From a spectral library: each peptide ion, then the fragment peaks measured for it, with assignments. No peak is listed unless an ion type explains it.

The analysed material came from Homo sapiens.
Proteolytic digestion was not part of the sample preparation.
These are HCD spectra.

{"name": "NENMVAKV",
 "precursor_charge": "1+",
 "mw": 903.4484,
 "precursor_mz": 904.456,
 "data": [[200.140,164,"internal-AK"],[216.098,45,"a2"],[218.096,62,"internal-NM-CO"],[231.117,21,"internal-MV"],[244.093,816,"b2"],[246.091,169,"internal-NM"],[246.181,178,"y2"],[299.208,43,"y3-H2O"],[317.218,193,"y3"],[330.143,33,"a3"],[345.159,171,"internal-NMV"],[357.123,50,"internal-ENM-H2O"],[358.136,999,"b3"],[375.133,53,"internal-ENM"],[416.197,48,"internal-NMVA"],[416.288,132,"y4"],[461.182,161,"a4"],[471.166,46,"b4-H2O"],[472.150,103,"b4-NH3"],[474.201,35,"internal-ENMV"],[489.177,914,"b4"],[547.328,66,"y5"],[560.251,106,"a5"],[570.234,29,"b5-H2O"],[571.219,137,"b5-NH3"],[588.245,249,"b5"],[642.255,96,"b6-NH3"],[659.283,86,"b6"],[661.371,77,"y6"],[790.413,23,"y7"],[886.446,59,"parent-H2O"],[887.430,84,"parent-NH3"]]}
ID confidence: very high, 99%

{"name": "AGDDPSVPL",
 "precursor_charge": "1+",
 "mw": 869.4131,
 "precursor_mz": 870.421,
 "data": [[229.155,607,"y2"],[244.092,127,"b3"],[266.150,672,"internal-PSV-H2O"],[282.108,287,"internal-DPS-H2O"],[284.160,425,"internal-PSV"],[288.081,90,"internal-GDD"],[300.118,105,"internal-DPS"],[359.120,758,"b4"],[456.173,159,"b5"],[525.192,271,"b6-H2O"],[543.205,312,"b6"],[614.276,114,"a7"],[624.260,619,"b7-H2O"],[642.275,999,"b7"]]}
ID confidence: very high, 99%